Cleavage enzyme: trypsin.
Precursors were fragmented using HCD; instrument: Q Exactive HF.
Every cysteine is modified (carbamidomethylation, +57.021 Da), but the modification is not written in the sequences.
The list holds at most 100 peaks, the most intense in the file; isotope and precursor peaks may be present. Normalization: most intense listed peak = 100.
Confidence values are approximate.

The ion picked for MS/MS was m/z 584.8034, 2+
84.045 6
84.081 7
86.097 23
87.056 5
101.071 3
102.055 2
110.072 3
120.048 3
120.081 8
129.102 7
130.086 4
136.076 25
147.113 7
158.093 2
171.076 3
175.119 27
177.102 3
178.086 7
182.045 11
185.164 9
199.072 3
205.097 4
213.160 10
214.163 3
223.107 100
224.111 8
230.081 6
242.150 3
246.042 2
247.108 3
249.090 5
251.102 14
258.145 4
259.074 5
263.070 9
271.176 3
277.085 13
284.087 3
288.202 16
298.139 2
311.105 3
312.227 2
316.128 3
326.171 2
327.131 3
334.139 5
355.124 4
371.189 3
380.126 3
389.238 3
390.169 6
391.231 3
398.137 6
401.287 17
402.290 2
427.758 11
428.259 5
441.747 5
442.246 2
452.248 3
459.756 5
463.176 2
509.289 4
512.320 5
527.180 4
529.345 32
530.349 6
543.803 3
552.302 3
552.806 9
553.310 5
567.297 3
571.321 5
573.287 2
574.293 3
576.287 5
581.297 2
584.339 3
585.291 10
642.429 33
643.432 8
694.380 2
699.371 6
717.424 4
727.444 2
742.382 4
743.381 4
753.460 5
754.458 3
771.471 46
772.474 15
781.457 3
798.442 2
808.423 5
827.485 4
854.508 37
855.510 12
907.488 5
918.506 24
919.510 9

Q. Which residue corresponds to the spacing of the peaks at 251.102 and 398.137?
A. The two peaks differ by 147.035; this matches methionine (M) with oxidation, residue mass 147.035.

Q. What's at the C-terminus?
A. Arginine (R).

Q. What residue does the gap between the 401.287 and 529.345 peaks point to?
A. Gap of 128.058 observed, consistent with residue mass 128.059 for glutamine (Q).

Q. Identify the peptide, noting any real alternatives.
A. SYM(+15.99)ELQIIR
Estimated confidence: near certain

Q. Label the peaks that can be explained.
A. 175.119 y1 +R, 288.202 y2 +I, 401.287 y3 +I, 529.345 y4 +Q, 642.429 y5 +L, 771.471 y6 +E, 918.506 y7 +M(+15.99), 459.756 y7^2, 251.102 b2 +SY, 398.137 b3 +M(+15.99), 527.180 b4 +E, 158.093 y1-17, 271.176 y2-17, 512.320 y4-17, 753.460 y6-18, 854.508 y7-64, 427.758 y7-64^2, 334.139 b3-64, 380.126 b3-18, 223.107 a2, 552.806 precursor-64^2, 576.287 precursor-17^2, 242.150 internal-LQ, 249.090 internal-M(+15.99)E-28, 259.074 internal-M(+15.99)E-18, 277.085 internal-M(+15.99)E, 311.105 internal-YM(+15.99), 371.189 internal-ELQ, 390.169 internal-M(+15.99)EL, 84.045 imm(E-18), 86.097 imm(L/I), 101.071 imm(Q), 102.055 imm(E), 136.076 imm(Y), 224.111 a2 13C, 402.290 y3 13C, 428.259 y7-64^2 13C, 530.349 y4 13C, 553.310 precursor-64^2 13C, 643.432 y5 13C, 754.458 y6-18 13C, 772.474 y6 13C, 855.510 y7-64 13C, 919.510 y7 13C
Likely co-fragmented peptide: DM(+15.99)VNLESFAK, 2+, precursor 585.28. Ions: 147.113 y1, 263.070 b2, 452.248 y4, 694.380 y6, 808.423 y7, 907.488 y8